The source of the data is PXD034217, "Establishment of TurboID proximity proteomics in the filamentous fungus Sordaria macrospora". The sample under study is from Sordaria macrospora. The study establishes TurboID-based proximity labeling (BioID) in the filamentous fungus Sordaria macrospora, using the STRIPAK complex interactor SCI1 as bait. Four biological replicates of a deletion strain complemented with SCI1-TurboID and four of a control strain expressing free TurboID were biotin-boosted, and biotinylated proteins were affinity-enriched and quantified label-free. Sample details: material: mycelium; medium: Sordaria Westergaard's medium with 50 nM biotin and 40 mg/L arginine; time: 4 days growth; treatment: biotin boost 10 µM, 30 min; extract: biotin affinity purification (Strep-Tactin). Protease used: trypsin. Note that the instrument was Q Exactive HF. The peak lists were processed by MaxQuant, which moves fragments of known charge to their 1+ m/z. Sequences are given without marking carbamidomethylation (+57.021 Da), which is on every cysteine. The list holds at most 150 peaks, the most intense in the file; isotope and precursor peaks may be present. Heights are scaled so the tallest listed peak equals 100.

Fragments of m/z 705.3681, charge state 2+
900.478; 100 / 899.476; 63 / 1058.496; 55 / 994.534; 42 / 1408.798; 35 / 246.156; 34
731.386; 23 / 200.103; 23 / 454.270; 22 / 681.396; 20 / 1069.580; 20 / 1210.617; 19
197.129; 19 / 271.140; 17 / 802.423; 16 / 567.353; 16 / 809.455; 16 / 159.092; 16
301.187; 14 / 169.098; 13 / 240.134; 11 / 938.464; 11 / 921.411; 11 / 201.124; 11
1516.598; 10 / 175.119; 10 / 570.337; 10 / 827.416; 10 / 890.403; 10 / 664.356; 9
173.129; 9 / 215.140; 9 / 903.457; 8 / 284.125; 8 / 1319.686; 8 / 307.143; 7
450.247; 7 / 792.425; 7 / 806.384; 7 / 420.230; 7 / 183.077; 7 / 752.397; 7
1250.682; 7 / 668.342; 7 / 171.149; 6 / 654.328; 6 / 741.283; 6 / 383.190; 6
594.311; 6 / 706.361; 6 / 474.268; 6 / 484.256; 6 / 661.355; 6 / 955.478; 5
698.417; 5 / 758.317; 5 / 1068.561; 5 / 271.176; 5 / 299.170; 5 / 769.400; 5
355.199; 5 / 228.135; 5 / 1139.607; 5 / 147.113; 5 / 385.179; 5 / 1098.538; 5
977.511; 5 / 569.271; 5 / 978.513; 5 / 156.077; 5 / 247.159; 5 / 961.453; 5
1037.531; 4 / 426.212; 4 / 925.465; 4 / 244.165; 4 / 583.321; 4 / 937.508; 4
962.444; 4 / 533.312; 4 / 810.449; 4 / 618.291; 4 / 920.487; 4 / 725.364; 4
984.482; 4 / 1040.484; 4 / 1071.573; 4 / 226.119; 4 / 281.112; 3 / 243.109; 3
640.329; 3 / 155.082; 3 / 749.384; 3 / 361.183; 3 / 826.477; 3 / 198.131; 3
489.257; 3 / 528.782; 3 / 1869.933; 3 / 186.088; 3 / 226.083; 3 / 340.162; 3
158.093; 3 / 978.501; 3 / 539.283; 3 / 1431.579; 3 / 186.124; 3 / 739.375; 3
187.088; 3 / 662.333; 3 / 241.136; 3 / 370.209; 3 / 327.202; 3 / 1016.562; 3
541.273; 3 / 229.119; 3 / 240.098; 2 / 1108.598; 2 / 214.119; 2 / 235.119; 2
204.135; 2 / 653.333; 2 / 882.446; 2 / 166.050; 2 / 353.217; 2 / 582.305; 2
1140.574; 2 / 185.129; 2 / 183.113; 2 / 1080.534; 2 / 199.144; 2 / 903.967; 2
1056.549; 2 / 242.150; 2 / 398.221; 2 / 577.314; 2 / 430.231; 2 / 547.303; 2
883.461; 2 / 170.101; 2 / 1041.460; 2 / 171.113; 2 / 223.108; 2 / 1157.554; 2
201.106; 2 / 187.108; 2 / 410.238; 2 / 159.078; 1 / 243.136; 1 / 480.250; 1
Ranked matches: {"AQAALQYMLLCK": "90%"}
Mods: only the fixed ones | Calculated monoisotopic mass: 1408.7207 Da | Precursor error: +0.7 ppm | Intensity explained: 10% | Backbone bonds with an ion: 10 of 11 | Protein: PCI domain-containing protein (SMACR_02340, A0A8S8ZYV4) | Observed mass: 1408.722 Da
Peak identities: 147.113 y1, 307.143 y2, 420.230 y3, 533.312 y4, 664.356 y5, 827.416 y6, 955.478 y7, 1068.561 y8, 1139.607 y9, 200.103 b2, 271.140 b3, 583.321 b6, 183.077 b2-NH3, 201.106 b2 isotope